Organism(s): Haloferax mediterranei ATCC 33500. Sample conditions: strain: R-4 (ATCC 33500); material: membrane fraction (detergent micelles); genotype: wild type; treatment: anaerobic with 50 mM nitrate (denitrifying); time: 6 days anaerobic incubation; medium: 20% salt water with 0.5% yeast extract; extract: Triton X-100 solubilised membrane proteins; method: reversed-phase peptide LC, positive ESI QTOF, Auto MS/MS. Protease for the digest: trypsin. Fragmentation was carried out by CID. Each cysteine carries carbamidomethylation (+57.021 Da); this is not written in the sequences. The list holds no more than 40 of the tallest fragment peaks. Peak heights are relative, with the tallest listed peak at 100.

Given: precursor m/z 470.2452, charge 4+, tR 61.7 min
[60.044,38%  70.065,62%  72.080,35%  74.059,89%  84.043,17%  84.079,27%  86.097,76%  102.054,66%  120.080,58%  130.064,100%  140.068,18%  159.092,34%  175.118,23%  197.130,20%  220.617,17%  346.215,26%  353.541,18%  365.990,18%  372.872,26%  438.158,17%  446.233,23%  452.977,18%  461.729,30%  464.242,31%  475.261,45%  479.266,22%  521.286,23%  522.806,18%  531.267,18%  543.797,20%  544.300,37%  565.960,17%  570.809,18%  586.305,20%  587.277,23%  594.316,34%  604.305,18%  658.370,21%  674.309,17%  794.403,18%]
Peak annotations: imm(S) = 60.044; imm(P) = 70.065; a1 = 74.059; imm(E-H2O) = 84.043; imm(L/I) = 86.097; imm(E) = 102.054; imm(F) = 120.080; y3³⁺ = 159.092; y1 = 175.118; y2 = 346.215; y3 = 475.261; b9²⁺ = 543.797; y4-H2O = 586.305; y4-NH3 = 587.277; b10²⁺ = 594.316; y4 = 604.305; y5-NH3 = 674.309
Candidate peptides: {"TPTSIRPFWTSEEK(carb)R": "low"}
Observed mass: 1876.952 Da